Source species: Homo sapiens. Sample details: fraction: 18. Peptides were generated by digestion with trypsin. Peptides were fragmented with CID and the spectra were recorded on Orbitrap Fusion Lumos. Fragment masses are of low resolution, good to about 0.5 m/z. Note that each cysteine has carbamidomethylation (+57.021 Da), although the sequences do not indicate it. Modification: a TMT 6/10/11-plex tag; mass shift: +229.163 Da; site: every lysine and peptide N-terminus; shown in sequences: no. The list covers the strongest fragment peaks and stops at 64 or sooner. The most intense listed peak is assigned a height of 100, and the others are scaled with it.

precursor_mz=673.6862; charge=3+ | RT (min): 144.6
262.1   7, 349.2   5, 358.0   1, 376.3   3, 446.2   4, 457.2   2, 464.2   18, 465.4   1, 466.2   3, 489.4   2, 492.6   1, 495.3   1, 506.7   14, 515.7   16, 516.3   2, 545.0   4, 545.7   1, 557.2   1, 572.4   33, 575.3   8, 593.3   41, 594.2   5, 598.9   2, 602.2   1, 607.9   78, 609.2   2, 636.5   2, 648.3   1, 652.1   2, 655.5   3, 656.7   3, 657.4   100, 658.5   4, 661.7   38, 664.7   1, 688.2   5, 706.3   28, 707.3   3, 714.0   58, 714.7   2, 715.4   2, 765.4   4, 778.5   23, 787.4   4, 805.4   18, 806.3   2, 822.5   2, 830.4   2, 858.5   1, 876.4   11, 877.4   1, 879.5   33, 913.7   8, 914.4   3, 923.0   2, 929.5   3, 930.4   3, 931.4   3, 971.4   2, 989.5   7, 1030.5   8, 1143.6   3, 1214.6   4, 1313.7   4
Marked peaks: 262.1 [y2], 349.2 [y3], 464.2 [y4], 593.3 [y5], 706.3 [y6], 805.4 [y7], 876.4 [y8], 989.5 [y9], 545.0 [y10 2+], 715.4 [b4], 830.4 [b5], 931.4 [b6], 1030.5 [b7], 515.7 [b7 2+], 1143.6 [b8], 572.4 [b8 2+], 1214.6 [b9], 607.9 [b9 2+], 1313.7 [b10], 657.4 [b10 2+], 714.0 [b11 2+], 778.5 [b12 2+], 879.5 [b14 2+], 575.3 [y5-H2O], 688.2 [y6-H2O], 787.4 [y7-H2O], 465.4 [y4 13C], 594.2 [y5 13C], 707.3 [y6 13C], 806.3 [y7 13C], 877.4 [y8 13C]
Proposed sequence: EDQLDTVLAVLEDSSR (prob. 99%)
Molecular formula: C82[13C]4H144N21[15N]O33
Monoisotopic mass: 2018.0371 Da
Share of listed intensity explained: 81%
Backbone bonds with an ion: 11 of 15
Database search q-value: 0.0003
Species: Homo sapiens